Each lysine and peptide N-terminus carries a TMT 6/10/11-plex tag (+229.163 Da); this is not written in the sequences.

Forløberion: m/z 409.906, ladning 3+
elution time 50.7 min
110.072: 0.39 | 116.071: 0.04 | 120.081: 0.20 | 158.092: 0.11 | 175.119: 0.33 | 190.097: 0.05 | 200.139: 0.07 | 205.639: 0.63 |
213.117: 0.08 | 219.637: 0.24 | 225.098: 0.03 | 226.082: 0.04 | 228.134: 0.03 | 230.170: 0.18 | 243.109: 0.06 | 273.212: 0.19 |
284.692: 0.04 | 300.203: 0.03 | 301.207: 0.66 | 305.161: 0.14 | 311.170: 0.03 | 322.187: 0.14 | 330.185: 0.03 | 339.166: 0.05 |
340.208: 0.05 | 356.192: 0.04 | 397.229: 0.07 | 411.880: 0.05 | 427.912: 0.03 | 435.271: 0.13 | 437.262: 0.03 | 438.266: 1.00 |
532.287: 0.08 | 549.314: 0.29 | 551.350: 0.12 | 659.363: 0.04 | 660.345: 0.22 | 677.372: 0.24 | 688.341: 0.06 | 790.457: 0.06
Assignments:
ion	m/z
b2	438.266
b1	301.207
imm(H)	110.072
y1	175.119
y4	549.314
b2^2+	219.637
y5	677.372
y5-NH3	660.345
imm(F)	120.081
a1	273.212
tag ion	230.170
y2-NH3	305.161
y2	322.187
y3	435.271
b3	551.350
y1-NH3	158.092
y4-NH3	532.287
b5^2+	397.229
int(NL-CO)	200.139
int(QN)	243.109
y6	790.457
b4^2+	340.208
int(LQN)	356.192
int(NL)	228.134
Sequence: AHLQNLFR [99%]
PTMs: only the fixed ones; Molecular formula: C53[13C]4H91N16[15N]O13; Explained intensity: 80%; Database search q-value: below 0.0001; Organism: Equus caballus

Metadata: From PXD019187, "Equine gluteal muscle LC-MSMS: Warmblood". The origin of the sample is Equus caballus. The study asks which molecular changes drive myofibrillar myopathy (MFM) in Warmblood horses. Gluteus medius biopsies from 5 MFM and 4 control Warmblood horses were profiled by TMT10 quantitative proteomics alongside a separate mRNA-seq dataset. Conditions of this sample: strain: Warmblood; material: gluteus medius muscle; mixed groups: myofibrillar myopathy and control horses in one TMT10 set; extract: RIPA buffer protein extract, tryptic peptides. The protein sample was treated with trypsin for digestion. Spectra were acquired on Q Exactive HF.